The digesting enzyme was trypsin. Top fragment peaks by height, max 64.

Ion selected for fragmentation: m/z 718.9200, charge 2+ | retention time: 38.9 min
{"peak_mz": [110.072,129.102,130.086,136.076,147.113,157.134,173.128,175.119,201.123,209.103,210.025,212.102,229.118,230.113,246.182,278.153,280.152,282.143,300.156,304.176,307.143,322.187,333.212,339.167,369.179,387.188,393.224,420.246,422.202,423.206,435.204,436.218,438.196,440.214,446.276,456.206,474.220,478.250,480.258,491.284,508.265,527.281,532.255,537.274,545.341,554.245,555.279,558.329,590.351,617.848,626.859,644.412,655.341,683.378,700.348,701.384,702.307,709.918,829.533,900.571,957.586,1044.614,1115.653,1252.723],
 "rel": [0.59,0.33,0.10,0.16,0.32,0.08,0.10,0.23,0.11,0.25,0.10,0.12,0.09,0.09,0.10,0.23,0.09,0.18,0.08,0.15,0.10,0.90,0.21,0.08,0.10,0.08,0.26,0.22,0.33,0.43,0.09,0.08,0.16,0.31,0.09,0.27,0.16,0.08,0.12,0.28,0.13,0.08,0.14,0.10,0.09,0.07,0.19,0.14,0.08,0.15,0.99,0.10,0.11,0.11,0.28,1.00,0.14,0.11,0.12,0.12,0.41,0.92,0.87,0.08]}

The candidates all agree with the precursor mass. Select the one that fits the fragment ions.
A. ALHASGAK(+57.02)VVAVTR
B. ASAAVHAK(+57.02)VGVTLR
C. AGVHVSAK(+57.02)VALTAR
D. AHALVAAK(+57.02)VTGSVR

The answer is ALHASGAK(+57.02)VVAVTR, option A. The b and y ion matches total 16 for A, 7 for B, 1 for C and 4 for D.

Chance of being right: 0.90
Assignments: y1 = 175.12; y4 = 446.28; y5 = 545.34; y6 = 644.41; y7 = 829.53; y8 = 900.57; y9 = 957.59; y10 = 1044.61; y11 = 1115.65; y11^2 = 558.33; y12 = 1252.72; y12^2 = 626.86; b3 = 322.19; b4 = 393.22; b5 = 480.26; b6 = 537.27; y12-H2O^2 = 617.85; b3-H2O = 304.18; a2 = 157.13; parent-H2O^2 = 709.92; int(VT-CO) = 173.13; int(VT) = 201.12; int(HA) = 209.10; immonium H = 110.07